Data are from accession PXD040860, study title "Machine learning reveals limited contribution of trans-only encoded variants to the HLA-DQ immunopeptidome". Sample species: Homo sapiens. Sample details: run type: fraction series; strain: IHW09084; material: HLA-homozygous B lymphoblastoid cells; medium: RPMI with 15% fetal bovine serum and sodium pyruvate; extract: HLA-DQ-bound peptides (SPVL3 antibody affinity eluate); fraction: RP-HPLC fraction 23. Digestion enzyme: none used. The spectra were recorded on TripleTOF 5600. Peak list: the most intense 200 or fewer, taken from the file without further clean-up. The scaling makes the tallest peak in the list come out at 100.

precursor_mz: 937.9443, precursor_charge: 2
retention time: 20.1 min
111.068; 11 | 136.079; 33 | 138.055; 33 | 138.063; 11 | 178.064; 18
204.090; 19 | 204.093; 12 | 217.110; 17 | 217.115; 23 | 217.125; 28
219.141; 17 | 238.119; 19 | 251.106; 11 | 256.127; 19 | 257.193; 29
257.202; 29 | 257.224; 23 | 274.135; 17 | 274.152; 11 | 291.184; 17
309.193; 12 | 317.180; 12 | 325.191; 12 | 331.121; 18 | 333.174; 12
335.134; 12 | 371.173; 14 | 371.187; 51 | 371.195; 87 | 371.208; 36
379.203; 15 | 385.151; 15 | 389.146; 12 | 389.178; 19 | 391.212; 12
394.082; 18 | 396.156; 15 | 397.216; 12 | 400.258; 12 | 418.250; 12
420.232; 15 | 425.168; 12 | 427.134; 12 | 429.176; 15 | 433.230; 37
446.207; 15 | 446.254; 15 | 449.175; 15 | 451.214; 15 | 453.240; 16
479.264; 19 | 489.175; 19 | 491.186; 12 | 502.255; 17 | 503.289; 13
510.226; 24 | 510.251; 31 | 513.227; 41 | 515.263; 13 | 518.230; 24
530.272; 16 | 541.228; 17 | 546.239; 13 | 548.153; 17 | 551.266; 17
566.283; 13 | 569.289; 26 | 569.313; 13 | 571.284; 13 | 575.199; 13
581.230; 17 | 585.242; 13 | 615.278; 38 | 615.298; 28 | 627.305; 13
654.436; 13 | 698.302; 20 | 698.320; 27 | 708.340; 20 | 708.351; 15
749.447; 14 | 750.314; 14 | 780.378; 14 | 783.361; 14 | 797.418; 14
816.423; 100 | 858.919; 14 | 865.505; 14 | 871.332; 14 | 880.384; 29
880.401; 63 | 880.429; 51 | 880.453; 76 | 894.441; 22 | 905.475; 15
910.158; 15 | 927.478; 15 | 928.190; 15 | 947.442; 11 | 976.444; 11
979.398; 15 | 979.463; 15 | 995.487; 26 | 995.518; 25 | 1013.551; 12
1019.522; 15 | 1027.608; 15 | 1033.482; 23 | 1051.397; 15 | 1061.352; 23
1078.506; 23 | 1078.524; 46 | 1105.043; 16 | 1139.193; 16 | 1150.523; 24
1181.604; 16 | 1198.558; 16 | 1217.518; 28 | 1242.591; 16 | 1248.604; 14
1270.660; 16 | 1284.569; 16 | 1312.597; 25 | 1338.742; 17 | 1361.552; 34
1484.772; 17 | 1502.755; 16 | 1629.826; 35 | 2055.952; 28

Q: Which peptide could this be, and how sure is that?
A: VAVNSYYPTPPAPM[+15.9949]PGPT
How sure: secure

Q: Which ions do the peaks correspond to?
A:
m/z 217.115: y2
m/z 256.127: y3-H2O
m/z 274.135: y3
m/z 371.195: y4
m/z 453.240: b5-H2O
m/z 518.230: y5
m/z 615.278: y6
m/z 783.361: y8
m/z 816.423: y9-CH4SO
m/z 880.429: y9
m/z 894.441: b8
m/z 995.487: b9
m/z 1078.524: y11
m/z 1242.591: b12-H2O

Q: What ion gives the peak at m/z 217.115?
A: m/z 217.115 is assigned as y2, that is, the last 2 residues (PT), charge 1+.

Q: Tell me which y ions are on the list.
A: y2, y3, y4, y5, y6, y8, y9 and y11.